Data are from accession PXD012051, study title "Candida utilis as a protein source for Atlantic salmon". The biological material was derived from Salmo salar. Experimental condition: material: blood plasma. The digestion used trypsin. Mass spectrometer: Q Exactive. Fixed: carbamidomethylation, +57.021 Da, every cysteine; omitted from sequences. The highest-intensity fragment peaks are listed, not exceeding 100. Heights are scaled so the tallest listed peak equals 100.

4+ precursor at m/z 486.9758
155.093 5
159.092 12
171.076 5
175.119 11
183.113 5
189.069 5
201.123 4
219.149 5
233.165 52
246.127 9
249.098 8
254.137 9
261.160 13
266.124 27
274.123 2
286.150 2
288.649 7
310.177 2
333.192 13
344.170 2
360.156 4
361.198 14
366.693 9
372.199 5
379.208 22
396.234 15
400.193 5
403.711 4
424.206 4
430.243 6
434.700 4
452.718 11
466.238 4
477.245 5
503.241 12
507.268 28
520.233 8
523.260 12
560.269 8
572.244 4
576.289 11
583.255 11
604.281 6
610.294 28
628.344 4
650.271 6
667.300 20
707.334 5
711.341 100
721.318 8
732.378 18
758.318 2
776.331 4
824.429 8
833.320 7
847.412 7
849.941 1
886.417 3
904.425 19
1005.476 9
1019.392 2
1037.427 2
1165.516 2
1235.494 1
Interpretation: HQLQCLCTGN(+0.98)GRGEWK
Estimated probability: 99%
Runners-up: nothing close
Mods: deamidation on N10
Precursor mass error: +0.5 ppm
Intensity explained: 40%
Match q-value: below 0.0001
Measured neutral mass: 1943.874 Da
Stretches of unproven order: H1-Q2, G11-E14, W15-K16
Assigned peaks: 333.19 [y2]; 732.38 [y6]; 366.69 [y6 2+]; 847.41 [y7]; 424.21 [y7 2+]; 904.43 [y8]; 452.72 [y8 2+]; 1005.48 [y9]; 503.24 [y9 2+]; 583.26 [y10 2+]; 266.12 [b2]; 379.21 [b3]; 507.27 [b4]; 254.14 [b4 2+]; 667.30 [b5]; 886.42 [y8-H2O]; 249.10 [b2-NH3]; 361.20 [b3-H2O]; 650.27 [b5-NH3]; 400.19 [internal GRGE]; 159.09 [imm. W]